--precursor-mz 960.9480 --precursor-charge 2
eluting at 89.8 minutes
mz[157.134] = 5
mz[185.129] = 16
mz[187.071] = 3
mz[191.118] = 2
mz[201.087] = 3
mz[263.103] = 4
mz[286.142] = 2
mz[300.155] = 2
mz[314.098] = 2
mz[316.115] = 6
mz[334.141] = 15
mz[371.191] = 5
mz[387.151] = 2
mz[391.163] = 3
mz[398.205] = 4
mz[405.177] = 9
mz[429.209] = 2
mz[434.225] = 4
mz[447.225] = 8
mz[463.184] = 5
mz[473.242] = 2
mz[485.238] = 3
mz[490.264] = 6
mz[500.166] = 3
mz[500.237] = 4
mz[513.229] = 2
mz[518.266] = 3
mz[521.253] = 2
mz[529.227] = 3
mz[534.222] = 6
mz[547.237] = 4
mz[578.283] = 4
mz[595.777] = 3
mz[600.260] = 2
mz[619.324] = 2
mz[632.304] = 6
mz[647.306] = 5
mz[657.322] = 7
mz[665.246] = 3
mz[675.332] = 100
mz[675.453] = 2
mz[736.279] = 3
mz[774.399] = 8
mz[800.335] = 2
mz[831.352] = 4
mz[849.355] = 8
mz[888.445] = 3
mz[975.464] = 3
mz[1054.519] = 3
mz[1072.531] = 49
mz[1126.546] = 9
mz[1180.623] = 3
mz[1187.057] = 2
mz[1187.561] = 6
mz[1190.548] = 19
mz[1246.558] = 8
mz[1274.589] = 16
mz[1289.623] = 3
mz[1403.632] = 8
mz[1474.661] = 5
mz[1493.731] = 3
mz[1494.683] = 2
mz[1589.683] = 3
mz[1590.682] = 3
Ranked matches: {"IAFDAESDPSNVPGSGTEK": "99%"}
Molecular formula: C81H125N21O33 | Monoisotopic mass: 1919.8749 Da | Precursor error: +3.4 ppm | Intensity explained: 76% | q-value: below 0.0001 | Protein match: Engulfment and cell motility protein 2 (Elmo2, Q8BHL5) | Species: Mus musculus | Measured neutral mass: 1919.881 Da | Stretches of unproven order: I1-A2, G16-K19
Labelled peaks:
434.225	y4
521.253	y5
578.283	y6
675.332	y7
774.399	y8
888.445	y9
975.464	y10
1072.531	y11
1187.561	y12
1274.589	y13
1403.632	y14
1474.661	y15
1589.683	y16
185.129	b2
447.225	b4
518.266	b5
647.306	b6
849.355	b8
1246.558	b12
657.322	y7-H2O
1054.519	y11-H2O
429.209	b4-H2O
831.352	b8-H2O
157.134	a2
490.264	a5
187.071	internal DA
201.087	internal AE
263.103	internal FD
316.115	internal DAE
334.141	internal AFD
387.151	internal SDPS
398.205	internal PSNV
405.177	internal AFDA
463.184	internal FDAE
529.227	internal PGSGTE
1590.682	y16 isotope

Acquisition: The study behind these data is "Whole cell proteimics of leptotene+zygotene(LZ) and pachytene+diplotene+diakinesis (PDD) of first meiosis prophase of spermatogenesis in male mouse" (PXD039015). Sample species: Mus musculus. Digestion: trypsin. Precursors were fragmented using HCD; instrument: Q Exactive Plus.